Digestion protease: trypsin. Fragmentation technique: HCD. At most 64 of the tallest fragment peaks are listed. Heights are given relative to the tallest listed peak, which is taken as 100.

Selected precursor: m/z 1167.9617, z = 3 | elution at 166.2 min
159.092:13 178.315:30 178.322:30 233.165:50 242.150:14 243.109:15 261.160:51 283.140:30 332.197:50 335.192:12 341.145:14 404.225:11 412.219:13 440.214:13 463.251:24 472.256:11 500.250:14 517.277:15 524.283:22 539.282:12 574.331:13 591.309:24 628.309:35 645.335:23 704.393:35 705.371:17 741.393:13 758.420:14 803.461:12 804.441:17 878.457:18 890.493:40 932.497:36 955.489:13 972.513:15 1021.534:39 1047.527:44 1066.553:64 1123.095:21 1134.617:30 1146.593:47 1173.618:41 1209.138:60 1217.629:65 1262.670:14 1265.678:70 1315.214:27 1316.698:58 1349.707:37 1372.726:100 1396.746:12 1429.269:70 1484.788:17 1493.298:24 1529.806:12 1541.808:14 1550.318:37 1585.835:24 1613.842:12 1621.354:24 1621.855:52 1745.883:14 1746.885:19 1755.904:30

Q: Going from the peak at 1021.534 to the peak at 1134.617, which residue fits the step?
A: The two peaks differ by 113.083; this matches leucine or isoleucine (L/I), residue mass 113.084.

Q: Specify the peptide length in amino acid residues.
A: 33 amino acid residues.

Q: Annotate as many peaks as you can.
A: 1372.726 y26²⁺, 1265.678 y24²⁺, 1429.269 y27²⁺, 1066.553 y20²⁺, 1209.138 y23²⁺, 1621.855 y31²⁺ M+1, 261.160 b2, 233.165 a2, 332.197 b3, 1173.618 y22²⁺, 890.493 y9, 1021.534 y10, 1349.707 y13, 1550.318 y29²⁺, 628.309 b6-NH3, 704.393 y7, 1134.617 y11, 1315.214 y25²⁺, 1585.835 y30²⁺, 591.309 y6, 1493.298 y28²⁺, 463.251 y5, 1621.354 y31²⁺, 645.335 b6, 1123.095 y21²⁺, 1484.788 y28-NH3²⁺, 972.513 b9, 243.109 NQ internal, 517.277 b5, 1541.808 y29-NH3²⁺, 242.150 QI internal, 1262.670 y12, 500.250 b5-NH3, 758.420 b7, 955.489 b9-NH3, 741.393 b7-NH3, 335.192 y3, 803.461 y8

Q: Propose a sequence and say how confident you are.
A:
#1 FLAANQIDVLATLPTRDEAISQLMSVIQGATSK (prob. 0.99)